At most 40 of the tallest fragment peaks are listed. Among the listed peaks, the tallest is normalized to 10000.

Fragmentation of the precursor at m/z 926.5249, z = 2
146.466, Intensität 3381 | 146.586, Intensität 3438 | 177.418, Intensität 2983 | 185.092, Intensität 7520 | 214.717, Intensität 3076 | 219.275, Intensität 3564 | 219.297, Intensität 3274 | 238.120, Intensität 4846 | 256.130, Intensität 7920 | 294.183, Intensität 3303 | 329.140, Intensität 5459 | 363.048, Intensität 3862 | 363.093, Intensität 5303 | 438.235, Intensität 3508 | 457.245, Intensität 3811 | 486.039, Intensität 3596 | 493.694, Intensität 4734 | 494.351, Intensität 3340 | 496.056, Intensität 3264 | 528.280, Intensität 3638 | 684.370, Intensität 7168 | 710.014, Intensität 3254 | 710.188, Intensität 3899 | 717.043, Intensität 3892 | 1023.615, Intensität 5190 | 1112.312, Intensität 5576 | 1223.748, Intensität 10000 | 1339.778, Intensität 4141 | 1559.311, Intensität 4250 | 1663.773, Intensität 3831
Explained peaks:
238.120 → int. PSA-H2O
256.130 → int. PSA
294.183 → y2
457.245 → y3
528.280 → y4
684.370 → y6
1023.615 → y9
1223.748 → y11
Peptide matches:
#1 EMPSALSILLLGVAYFK | 0.90
Calculated mass: 1851.0216 Da
Explained intensity: 34%
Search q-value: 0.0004
From protein: Pigment epithelium-derived factor (Serpinf1, P97298)
Taxon: Mus musculus
Measured neutral mass: 1851.035 Da
Order not fixed by the main ion series: E1-L6, S7-I8, G12-V13, F16-K17

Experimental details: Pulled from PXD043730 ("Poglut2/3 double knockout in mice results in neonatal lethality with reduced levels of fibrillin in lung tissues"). The sample was sourced from Mus musculus. Peptides were generated by digestion with trypsin. Note that the data were acquired on Q Exactive with HCD fragmentation.